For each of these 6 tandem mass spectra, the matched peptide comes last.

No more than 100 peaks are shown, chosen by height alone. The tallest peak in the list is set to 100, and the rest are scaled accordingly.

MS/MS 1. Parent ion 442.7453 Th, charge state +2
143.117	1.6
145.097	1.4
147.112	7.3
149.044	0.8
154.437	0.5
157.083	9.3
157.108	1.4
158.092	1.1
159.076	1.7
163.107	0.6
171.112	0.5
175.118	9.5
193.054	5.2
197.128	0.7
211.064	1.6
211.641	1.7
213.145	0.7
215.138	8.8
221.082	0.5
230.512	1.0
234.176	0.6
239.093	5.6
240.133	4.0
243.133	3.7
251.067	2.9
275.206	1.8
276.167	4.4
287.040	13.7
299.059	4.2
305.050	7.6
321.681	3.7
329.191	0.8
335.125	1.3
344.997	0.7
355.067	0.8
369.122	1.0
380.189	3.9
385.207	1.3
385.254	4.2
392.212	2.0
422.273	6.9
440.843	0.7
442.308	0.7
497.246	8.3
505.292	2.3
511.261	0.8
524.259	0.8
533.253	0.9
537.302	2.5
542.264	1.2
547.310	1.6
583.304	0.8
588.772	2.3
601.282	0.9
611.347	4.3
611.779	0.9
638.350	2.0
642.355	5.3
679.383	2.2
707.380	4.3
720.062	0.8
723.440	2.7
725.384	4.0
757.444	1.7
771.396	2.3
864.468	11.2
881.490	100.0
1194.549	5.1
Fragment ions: 147.112 = y1, 392.212 = y4, 505.292 = y5, 642.355 = y6, 321.681 = y6^2, 771.396 = y7, 243.133 = b2, 380.189 = b3, 215.138 = a2
Interpretation: IEHLGSTK
Assignment confidence: 0.90
Modifications: none | Matched intensity: 13% | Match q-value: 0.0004

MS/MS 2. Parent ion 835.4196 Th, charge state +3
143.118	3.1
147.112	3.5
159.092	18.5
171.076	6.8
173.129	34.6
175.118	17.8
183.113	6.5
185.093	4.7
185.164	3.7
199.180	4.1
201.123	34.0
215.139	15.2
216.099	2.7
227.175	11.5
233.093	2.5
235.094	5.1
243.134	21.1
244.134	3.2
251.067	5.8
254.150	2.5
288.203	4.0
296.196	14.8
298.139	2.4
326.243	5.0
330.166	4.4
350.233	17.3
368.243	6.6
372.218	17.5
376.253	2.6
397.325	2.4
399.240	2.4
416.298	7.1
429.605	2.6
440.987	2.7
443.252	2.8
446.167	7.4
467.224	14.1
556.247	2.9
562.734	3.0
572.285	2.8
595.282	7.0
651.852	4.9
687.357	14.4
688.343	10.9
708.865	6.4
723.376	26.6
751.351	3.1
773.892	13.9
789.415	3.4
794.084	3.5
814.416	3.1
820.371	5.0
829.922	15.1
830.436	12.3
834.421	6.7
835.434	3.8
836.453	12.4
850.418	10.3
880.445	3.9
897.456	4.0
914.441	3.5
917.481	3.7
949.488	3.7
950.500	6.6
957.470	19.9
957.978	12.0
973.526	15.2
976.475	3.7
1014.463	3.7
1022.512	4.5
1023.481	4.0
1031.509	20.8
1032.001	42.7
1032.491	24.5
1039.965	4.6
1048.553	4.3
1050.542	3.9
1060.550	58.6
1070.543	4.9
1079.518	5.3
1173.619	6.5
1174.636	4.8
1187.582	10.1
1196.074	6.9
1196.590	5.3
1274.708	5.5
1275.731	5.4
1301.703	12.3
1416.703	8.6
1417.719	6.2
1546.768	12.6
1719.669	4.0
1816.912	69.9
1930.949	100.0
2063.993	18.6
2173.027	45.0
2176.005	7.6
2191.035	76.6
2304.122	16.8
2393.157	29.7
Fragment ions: 175.118 = y1, 467.224 = y3, 595.282 = y4, 298.139 = y4^2, 723.376 = y5, 973.526 = y7, 1060.550 = y8, 1173.619 = y9, 1301.703 = y10, 1416.703 = y11, 708.865 = y11^2, 829.922 = y13^2, 880.445 = y14^2, 1816.912 = y15, 1930.949 = y16, 1031.509 = y17^2, 2191.035 = y18, 2304.122 = y19, 1196.074 = y20^2, 201.123 = b2, 443.252 = b4, 688.343 = b6, 957.470 = y16-NH3^2, 1022.512 = y17-H2O^2, 2173.027 = y18-H2O, 1187.582 = y20-NH3^2, 183.113 = b2-H2O, 296.196 = b3-H2O, 173.129 = a2, 215.139 = internal TL, 243.134 = internal IE, 330.166 = internal SIE, 244.134 = internal IE 13C, 957.978 = y16-NH3^2 13C
Interpretation: ISIEMNGTLEDQLSHLKQYER
Assignment confidence: 0.99
Modifications: none | Matched intensity: 60% | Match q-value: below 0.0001

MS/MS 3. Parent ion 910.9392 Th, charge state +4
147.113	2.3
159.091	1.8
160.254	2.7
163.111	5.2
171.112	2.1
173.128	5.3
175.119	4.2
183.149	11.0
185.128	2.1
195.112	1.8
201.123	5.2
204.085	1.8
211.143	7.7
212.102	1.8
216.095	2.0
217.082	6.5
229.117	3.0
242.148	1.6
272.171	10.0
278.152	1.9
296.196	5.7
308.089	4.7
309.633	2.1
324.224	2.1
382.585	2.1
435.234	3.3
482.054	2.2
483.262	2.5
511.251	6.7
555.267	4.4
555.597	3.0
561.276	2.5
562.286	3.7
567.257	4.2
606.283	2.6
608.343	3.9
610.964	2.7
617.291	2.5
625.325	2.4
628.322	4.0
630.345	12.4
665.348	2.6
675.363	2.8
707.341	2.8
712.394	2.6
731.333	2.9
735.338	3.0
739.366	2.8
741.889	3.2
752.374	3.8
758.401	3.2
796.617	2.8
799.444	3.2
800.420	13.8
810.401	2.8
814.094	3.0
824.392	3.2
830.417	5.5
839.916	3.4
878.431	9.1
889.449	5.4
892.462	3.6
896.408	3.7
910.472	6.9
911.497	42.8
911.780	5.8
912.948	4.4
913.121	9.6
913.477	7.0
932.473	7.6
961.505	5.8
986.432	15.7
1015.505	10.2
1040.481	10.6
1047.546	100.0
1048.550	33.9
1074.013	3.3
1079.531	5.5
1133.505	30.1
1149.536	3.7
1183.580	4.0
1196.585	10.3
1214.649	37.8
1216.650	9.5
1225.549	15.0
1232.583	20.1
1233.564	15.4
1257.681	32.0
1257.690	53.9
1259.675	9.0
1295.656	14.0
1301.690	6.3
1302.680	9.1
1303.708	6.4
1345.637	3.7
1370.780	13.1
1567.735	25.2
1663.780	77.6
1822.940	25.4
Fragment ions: 147.113 = y1, 278.152 = y2, 562.286 = y4, 675.363 = y5, 1214.649 = y10, 1301.690 = y11, 932.473 = y16^2, 217.082 = b2, 986.432 = b8, 1133.505 = b9, 567.257 = b9^2, 1232.583 = b10, 1345.637 = b11, 830.417 = y14-H2O^2, 1196.585 = y21-NH3^2
Interpretation: TDC(cam)PIHVYFVLDTSESVTM(ox)QSPTDILLFHMK
Assignment confidence: 0.90
Modifications: carbamidomethylation on C3 and oxidation on M19 | Matched intensity: 17% | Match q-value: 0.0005

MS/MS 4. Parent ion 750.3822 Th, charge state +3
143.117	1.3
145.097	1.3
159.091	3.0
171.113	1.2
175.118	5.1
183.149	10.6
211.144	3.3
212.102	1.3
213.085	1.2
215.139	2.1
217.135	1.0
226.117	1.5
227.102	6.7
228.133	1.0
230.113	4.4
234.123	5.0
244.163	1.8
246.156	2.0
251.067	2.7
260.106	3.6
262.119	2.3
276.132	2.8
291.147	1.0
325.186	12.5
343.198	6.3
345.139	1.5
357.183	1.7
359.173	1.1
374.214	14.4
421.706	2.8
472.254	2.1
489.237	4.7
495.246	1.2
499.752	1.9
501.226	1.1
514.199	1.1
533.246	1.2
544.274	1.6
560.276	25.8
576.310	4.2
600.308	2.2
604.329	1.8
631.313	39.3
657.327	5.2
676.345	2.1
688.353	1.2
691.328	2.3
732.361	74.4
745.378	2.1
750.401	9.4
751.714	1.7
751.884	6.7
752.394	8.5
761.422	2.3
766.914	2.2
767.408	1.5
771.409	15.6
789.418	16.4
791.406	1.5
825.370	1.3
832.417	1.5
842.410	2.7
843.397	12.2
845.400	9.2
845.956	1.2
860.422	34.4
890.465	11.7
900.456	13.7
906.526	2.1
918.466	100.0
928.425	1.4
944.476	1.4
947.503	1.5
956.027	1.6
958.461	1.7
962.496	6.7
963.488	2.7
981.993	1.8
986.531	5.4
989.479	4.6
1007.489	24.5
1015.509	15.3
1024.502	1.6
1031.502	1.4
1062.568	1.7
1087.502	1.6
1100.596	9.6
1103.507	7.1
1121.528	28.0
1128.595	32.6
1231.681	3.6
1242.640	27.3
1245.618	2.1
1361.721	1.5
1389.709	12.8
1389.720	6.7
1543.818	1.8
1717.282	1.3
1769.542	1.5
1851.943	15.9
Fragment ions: 175.118 = y1, 246.156 = y2, 374.214 = y3, 489.237 = y4, 560.276 = y5, 631.313 = y6, 732.361 = y7, 860.422 = y8, 1007.489 = y9, 1121.528 = y10, 676.345 = b6, 789.418 = b7, 918.466 = b8, 1015.509 = b9, 1128.595 = b10, 1242.640 = b11, 1389.720 = b12, 357.183 = y3-NH3, 842.410 = y8-H2O, 843.397 = y8-NH3, 421.706 = y8-H2O^2, 989.479 = y9-H2O, 495.246 = y9-H2O^2, 1103.507 = y10-H2O, 657.327 = y12-H2O^2, 771.409 = b7-H2O, 900.456 = b8-H2O, 499.752 = b9-NH3^2, 215.139 = a2, 890.465 = a8, 1361.721 = a12, 143.117 = internal GL-CO, 171.113 = internal GL, 183.149 = internal PI-CO, 211.144 = internal PI, 212.102 = internal QT-H2O, 227.102 = internal EP, 228.133 = internal IN, 230.113 = internal QT, 234.123 = internal NF-CO, 262.119 = internal NF, 276.132 = internal FQ, 325.186 = internal PIN, 472.254 = internal PINF, 600.308 = internal PINFQ
Interpretation: ELYRGGLEPINFQTAADQAR
Assignment confidence: 0.99
Modifications: none | Matched intensity: 78% | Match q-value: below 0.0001

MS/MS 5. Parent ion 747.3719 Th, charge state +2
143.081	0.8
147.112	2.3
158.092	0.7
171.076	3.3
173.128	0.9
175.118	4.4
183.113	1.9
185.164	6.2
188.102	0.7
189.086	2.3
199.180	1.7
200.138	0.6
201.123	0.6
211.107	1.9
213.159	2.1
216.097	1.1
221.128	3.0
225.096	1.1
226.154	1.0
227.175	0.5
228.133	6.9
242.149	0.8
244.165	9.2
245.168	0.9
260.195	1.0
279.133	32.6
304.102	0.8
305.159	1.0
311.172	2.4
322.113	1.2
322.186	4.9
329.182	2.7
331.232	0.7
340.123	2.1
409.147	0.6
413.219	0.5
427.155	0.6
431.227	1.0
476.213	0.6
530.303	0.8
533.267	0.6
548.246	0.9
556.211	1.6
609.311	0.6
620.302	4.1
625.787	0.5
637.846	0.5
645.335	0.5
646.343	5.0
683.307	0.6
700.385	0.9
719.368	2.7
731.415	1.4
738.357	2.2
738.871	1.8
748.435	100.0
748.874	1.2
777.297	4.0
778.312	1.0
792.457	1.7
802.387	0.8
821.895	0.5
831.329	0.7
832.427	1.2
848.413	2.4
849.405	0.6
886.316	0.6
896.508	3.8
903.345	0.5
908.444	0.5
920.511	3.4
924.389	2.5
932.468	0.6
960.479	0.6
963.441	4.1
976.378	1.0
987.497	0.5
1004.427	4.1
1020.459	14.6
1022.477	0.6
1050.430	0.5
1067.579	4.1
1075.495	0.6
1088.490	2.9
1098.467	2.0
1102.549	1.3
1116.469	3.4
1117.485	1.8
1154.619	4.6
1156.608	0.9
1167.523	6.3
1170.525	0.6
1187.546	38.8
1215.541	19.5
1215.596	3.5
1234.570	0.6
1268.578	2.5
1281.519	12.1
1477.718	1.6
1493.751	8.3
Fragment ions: 147.112 = y1, 260.195 = y2, 331.232 = y3, 792.457 = y8, 920.511 = y9, 1067.579 = y10, 1154.619 = y11, 646.343 = y12^2, 340.123 = b3, 427.155 = b4, 1050.430 = b10, 322.113 = b3-H2O, 409.147 = b4-H2O, 556.211 = b5-H2O, 976.378 = b9-NH3, 738.357 = precursor-H2O^2
Interpretation: DSHSFQGAYGLALK
Assignment confidence: 0.90
Modifications: none | Matched intensity: 8% | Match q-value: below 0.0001

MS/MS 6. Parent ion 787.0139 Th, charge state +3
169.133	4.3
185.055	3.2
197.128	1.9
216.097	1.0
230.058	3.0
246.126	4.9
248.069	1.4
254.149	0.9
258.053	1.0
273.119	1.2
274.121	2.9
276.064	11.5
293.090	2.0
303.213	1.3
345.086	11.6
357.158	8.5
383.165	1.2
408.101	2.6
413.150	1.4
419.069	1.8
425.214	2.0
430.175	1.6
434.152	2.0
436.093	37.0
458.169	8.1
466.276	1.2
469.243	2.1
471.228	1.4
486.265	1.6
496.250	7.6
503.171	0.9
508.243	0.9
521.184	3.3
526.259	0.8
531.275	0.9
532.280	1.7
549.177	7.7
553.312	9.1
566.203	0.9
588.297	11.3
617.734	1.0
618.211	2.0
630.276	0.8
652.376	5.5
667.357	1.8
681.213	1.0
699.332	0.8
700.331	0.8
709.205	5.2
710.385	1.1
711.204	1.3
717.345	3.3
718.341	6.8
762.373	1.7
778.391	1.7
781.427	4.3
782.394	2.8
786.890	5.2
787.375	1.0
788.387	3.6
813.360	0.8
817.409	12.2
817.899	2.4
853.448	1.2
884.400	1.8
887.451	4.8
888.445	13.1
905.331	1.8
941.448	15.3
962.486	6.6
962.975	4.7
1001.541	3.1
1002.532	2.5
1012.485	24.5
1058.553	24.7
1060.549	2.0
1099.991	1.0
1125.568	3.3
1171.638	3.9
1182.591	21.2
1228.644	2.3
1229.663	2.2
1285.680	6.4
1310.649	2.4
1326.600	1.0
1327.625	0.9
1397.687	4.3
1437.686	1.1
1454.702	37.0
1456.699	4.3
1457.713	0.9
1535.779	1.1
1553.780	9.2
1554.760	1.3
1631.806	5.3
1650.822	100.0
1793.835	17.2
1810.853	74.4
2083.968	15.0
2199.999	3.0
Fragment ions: 303.213 = y2, 466.276 = y3, 553.312 = y4, 652.376 = y5, 941.448 = y7, 471.228 = y7^2, 1012.485 = y8, 1125.568 = y9, 1182.591 = y10, 1310.649 = y11, 1397.687 = y12, 1454.702 = y13, 1553.780 = y14, 1650.822 = y15, 1810.853 = y16, 2083.968 = y18, 1099.991 = y19^2, 276.064 = b2, 436.093 = b3, 549.177 = b4, 709.205 = b5, 905.331 = b7, 1437.686 = y13-NH3, 817.409 = y15-NH3^2, 1793.835 = y16-NH3, 258.053 = b2-H2O, 248.069 = a2, 408.101 = a3, 521.184 = a4, 681.213 = a5, 169.133 = internal PV-CO, 197.128 = internal PV, 216.097 = internal SQ, 246.126 = internal C(cam)I-CO, 254.149 = internal PVG, 273.119 = internal GSQ, 274.121 = internal C(cam)I, 357.158 = internal C(cam)PV, 434.152 = internal C(cam)IC(cam), 469.243 = internal PVGSQ, 526.259 = internal PVGSQG
Interpretation: C(cam)DC(cam)IC(cam)PVGSQGLAC(cam)EVSYRK
Assignment confidence: 0.99
Modifications: carbamidomethylation on C1, carbamidomethylation on C3, carbamidomethylation on C5 and carbamidomethylation on C14 | Matched intensity: 69% | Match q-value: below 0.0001

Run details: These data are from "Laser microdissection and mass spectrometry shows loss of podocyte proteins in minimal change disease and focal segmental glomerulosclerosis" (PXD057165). The sample material stems from Homo sapiens. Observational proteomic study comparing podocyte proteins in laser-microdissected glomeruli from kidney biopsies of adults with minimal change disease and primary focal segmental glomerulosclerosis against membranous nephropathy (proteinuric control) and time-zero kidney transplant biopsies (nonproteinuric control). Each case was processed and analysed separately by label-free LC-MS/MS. The enzyme used for digestion was trypsin. These spectra were measured on Q Exactive.